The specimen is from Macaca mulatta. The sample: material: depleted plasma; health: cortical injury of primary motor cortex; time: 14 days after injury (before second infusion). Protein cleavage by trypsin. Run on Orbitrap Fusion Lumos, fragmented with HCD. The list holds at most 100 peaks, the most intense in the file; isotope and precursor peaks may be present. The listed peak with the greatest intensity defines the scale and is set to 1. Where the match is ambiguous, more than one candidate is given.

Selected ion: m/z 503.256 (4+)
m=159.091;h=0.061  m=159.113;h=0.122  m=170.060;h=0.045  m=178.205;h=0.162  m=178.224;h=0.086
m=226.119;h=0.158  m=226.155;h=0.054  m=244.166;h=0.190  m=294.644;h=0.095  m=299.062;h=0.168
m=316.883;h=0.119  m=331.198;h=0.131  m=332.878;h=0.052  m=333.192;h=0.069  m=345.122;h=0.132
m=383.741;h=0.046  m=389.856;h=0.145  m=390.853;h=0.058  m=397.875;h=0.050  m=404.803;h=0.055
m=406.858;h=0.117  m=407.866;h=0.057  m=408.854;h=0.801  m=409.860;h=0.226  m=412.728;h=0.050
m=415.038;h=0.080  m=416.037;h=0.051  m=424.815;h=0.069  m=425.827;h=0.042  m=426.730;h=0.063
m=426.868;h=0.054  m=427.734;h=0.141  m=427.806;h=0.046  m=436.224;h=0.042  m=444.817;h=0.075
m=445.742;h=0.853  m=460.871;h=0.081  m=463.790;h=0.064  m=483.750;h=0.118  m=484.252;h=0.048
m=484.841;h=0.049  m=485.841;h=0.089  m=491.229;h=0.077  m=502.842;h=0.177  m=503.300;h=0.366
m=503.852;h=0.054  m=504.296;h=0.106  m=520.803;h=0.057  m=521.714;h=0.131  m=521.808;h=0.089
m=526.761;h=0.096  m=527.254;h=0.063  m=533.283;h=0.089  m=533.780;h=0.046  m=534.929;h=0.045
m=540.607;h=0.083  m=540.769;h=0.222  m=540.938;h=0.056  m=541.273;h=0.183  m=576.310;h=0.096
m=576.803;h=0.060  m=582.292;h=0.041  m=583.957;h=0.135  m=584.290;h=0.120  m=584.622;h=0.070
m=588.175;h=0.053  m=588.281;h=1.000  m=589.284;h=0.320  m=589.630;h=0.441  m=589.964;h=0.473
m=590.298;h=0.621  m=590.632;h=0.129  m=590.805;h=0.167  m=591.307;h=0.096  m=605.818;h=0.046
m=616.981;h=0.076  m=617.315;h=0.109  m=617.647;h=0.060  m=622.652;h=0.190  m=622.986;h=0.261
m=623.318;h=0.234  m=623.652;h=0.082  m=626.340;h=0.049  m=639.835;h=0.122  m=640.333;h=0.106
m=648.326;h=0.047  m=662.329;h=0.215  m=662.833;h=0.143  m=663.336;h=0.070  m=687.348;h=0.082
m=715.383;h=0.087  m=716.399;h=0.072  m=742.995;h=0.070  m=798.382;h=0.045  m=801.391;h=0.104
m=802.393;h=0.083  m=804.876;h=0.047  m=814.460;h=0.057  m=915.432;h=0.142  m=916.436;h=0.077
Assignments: 244.166 is y2 +PK, 331.198 is y3 +S, 491.229 is y4 +C[+57.0215], 588.281 is y5 +P, 294.644 is y5++, 687.348 is y6 +V, 801.391 is y7 +N, 915.432 is y8 +N, 540.607 is y14+++, 589.630 is y15+++ +F, 622.652 is y16+++ +V, 662.329 is b12++, 226.155 is y2-H2O, 226.119 is b3-H2O, 427.734 is b8-NH3++, 345.122 is internal PC[+57.0215]S, 540.938 is y14+++ 13C, 589.284 is y5 13C, 589.964 is y15+++ 13C, 590.298 is y15+++ 13C2, 590.632 is y15+++ 13C3, 622.986 is y16+++ 13C, 623.318 is y16+++ 13C2, 623.652 is y16+++ 13C3, 662.833 is b12++ 13C, 663.336 is b12++ 13C2, 802.393 is y7 13C, 916.436 is y8 13C
Best hit: GSVFLRNPSHNNVPC[+57.0215]SPK
ID confidence: 99%
Other contenders: none
Chemical formula: C86H136N28O26S; Calculated mass: 2008.9901 Da; Intensity explained: 42%; Cleavages seen: 10 of 17; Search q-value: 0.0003; Precursor neutral mass: 2008.995 Da; Order taken from the database: G1-S2, L5-H10, P17-K18